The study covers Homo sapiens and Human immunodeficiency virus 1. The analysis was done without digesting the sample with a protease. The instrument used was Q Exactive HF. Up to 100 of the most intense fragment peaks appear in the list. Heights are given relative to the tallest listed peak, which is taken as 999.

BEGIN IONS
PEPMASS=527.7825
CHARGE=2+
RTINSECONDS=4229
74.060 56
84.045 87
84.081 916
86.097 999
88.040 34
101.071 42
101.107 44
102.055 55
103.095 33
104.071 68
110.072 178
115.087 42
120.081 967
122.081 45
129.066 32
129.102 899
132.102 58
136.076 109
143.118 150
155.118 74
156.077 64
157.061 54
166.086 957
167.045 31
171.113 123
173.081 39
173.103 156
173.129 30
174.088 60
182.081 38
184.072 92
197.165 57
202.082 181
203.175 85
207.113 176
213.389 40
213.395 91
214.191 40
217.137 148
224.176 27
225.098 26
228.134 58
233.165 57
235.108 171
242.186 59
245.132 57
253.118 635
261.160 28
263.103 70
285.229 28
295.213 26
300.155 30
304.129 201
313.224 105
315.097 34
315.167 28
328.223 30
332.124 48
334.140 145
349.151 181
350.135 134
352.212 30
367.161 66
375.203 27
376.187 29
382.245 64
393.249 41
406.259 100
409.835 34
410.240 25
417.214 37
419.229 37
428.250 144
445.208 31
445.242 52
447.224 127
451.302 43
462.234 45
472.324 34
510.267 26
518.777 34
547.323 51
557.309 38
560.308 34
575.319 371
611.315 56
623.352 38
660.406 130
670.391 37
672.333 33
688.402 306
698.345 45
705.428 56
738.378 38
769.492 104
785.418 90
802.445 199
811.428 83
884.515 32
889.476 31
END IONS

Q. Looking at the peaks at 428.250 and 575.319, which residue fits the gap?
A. gap=147.069; residue=phenylalanine (F); residue mass=147.068

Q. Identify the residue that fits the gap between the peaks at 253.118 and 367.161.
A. Gap: 114.043 | Match: asparagine (N) | Residue mass: 114.043

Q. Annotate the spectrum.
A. 166.09 y1 | 253.12 y2 | 367.16 y3 | 242.19 b2 | 313.22 b3 | 428.25 b4 | 575.32 b5 | 688.40 b6 | 802.45 b7 | 889.48 b8 | 445.24 b8++ | 235.11 y2-H2O | 349.15 y3-H2O | 350.14 y3-NH3 | 462.23 y4-H2O | 224.18 b2-H2O | 295.21 b3-H2O | 410.24 b4-H2O | 557.31 b5-H2O | 670.39 b6-H2O | 785.42 b7-NH3 | 101.11 a1 | 214.19 a2 | 285.23 a3 | 547.32 a5 | 660.41 a6 | 518.78 prec-H2O++ | 174.09 internal NS-CO | 184.07 internal NS-H2O | 202.08 internal NS | 228.13 internal LN | 233.17 internal FL-CO | 261.16 internal FL | 263.10 internal DF | 300.16 internal IAD | 315.17 internal LNS | 334.14 internal ADF | 375.20 internal FLN | 376.19 internal DFL | 447.22 internal IADF | 84.08 imm(K-NH3) | 86.10 imm(L/I) | 88.04 imm(D) | 120.08 imm(F)

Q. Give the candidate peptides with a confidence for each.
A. KIADFLNSF - near certain, 99%

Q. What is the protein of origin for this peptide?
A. Protein BRICK1 (BRK1, Q8WUW1, Homo sapiens), residues 31 to 39.